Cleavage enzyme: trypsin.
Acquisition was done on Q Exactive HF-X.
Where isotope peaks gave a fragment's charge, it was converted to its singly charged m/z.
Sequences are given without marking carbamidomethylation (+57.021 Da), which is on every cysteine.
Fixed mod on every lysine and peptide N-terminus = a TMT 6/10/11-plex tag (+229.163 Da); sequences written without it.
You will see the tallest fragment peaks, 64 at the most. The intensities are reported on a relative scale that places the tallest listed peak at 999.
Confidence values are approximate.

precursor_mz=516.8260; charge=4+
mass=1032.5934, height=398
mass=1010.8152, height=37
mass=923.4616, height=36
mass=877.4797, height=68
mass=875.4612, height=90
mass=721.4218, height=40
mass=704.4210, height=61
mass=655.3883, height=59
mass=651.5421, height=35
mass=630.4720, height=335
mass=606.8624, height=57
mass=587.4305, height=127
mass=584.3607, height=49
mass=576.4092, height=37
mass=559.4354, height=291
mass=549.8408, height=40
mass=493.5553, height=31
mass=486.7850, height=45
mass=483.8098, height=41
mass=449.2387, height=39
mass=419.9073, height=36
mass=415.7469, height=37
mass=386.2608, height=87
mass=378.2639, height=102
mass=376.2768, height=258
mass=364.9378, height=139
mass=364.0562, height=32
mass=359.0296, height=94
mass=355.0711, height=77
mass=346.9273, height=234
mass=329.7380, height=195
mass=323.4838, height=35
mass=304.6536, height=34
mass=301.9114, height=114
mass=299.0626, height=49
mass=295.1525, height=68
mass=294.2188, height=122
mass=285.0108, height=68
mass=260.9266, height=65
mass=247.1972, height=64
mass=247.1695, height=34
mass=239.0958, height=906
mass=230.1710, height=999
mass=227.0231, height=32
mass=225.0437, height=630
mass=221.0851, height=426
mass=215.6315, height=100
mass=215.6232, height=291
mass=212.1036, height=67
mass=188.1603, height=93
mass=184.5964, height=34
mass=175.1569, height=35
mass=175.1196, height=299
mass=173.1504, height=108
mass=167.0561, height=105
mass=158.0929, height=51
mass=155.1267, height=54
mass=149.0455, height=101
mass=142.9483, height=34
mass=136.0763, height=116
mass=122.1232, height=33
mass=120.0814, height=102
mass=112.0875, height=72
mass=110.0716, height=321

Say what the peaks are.
136.0763 imm. Y, 230.1710 whole tag, 294.2188 b1 2+, 329.7380 b2 2+, 376.2768 y1, 378.2639 b3 2+, 483.8098 b5 2+, 549.8408 y5 2+, 559.4354 a1, 587.4305 b1, 606.8624 y6 2+, 630.4720 a2, 655.3883 y7 2+

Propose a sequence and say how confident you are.
KAPPNYAMKK
Confidence in the match: 99%
Competing matches: none